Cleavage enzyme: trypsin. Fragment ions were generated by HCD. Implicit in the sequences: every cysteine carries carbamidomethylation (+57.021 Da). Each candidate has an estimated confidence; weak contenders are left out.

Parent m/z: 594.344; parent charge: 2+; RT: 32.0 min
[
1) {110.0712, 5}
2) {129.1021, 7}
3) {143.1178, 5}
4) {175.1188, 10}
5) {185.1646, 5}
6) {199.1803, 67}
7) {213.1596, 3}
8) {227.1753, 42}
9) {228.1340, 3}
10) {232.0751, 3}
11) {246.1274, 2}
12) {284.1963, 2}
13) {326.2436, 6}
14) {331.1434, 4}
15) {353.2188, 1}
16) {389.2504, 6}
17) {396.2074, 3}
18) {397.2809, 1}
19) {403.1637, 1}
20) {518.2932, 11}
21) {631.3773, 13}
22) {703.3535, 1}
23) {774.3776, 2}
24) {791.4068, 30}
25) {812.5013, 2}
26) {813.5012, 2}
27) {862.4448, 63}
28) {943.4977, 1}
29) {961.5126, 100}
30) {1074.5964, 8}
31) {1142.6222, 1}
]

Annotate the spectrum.
175.1188 y1, 389.2504 y3, 518.2932 y4, 631.3773 y5, 791.4068 y6, 396.2074 y6++, 862.4448 y7, 961.5126 y8, 1074.5964 y9, 227.1753 b2, 326.2436 b3, 397.2809 b4, 774.3776 y6-NH3, 943.4977 y8-H2O, 199.1803 a2, 185.1646 internal IV-CO, 213.1596 internal IV, 232.0751 internal AC, 284.1963 internal IVA, 331.1434 internal VAC, 403.1637 internal CIE

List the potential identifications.
IIVACIETLR - confident, 99%